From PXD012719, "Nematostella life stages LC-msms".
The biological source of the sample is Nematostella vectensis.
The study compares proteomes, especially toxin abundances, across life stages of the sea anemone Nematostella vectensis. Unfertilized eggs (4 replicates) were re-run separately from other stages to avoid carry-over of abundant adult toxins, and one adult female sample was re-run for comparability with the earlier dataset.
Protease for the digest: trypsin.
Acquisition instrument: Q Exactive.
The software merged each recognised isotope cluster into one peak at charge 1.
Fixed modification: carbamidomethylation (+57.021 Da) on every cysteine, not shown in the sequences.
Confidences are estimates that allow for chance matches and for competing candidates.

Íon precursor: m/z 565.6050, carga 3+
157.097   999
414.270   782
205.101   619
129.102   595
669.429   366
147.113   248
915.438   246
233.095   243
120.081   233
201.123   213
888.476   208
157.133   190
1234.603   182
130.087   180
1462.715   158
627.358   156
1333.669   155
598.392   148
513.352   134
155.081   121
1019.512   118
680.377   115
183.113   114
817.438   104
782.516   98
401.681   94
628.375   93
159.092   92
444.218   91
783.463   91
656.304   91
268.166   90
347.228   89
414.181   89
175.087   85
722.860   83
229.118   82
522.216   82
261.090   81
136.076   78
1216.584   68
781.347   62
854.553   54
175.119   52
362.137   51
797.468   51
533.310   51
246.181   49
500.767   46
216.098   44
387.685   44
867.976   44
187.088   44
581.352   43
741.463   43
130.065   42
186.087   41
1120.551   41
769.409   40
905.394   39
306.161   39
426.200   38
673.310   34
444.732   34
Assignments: y1 (147.113) | y2 (246.181) | y3 (347.228) | y4 (533.310) | y5 (680.377) | y6 (817.438) | y7 (888.476) | y8 (1019.512) | y9 (1120.551) | y10 (1234.603) | y11 (1333.669) | y12 (1462.715) | b2 (233.095) | b3 (362.137) | y1-H2O (129.102) | y1-NH3 (130.087) | y10-H2O (1216.584) | y12-H2O²⁺ (722.860) | a2 (205.101) | imm. F (120.081) | imm. W (159.092)
ID: TMEVNTMAHFWTVK [99%]
Modified residues: none; Share of listed intensity explained: 40%; Bond coverage: 12 of 13; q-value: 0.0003; Order not fixed by the main ion series: T1-M2